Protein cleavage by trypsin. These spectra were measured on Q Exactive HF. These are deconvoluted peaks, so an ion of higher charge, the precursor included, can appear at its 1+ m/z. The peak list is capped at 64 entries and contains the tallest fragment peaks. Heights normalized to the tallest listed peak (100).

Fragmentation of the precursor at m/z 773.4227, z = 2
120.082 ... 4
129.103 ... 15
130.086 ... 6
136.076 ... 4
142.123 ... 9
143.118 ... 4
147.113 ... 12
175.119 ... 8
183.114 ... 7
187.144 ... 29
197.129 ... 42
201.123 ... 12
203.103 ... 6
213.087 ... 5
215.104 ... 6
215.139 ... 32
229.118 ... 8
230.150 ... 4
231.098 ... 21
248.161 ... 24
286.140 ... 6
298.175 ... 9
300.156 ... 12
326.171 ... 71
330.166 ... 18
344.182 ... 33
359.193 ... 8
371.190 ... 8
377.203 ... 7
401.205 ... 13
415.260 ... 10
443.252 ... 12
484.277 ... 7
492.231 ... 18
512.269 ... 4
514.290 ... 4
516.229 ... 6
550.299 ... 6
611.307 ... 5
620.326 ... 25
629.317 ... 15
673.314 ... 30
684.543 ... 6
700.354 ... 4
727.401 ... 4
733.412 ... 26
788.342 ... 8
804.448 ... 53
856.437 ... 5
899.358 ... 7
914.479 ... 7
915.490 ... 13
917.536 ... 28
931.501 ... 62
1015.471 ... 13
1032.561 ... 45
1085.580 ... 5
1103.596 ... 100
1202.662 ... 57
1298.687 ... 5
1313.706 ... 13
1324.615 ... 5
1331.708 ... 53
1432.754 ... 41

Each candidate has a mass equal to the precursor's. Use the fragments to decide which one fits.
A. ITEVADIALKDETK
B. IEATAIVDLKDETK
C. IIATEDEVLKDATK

Candidate A. Matched b and y fragment ions: 19 for A, 8 for B and 4 for C.

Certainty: high, 99%
Assignments: 147.113 y1; 248.161 y2; 377.203 y3; 492.231 y4; 620.326 y5; 733.412 y6; 804.448 y7; 917.536 y8; 1032.561 y9; 1103.596 y10; 1202.662 y11; 1331.708 y12; 1432.754 y13; 215.139 b2; 344.182 b3; 443.252 b4; 514.290 b5; 629.317 b6; 1298.687 b12; 129.103 y1-H2O; 130.086 y1-NH3; 230.150 y2-H2O; 359.193 y3-H2O; 1085.580 y10-H2O; 1313.706 y12-H2O; 197.129 b2-H2O; 326.171 b3-H2O; 611.307 b6-H2O; 187.144 a2; 201.123 internal-EV-CO; 203.103 internal-TE-CO; 213.087 internal-TE-H2O; 229.118 internal-EV; 231.098 internal-TE; 286.140 internal-VAD; 300.156 internal-EVA; 330.166 internal-TEV; 401.205 internal-TEVA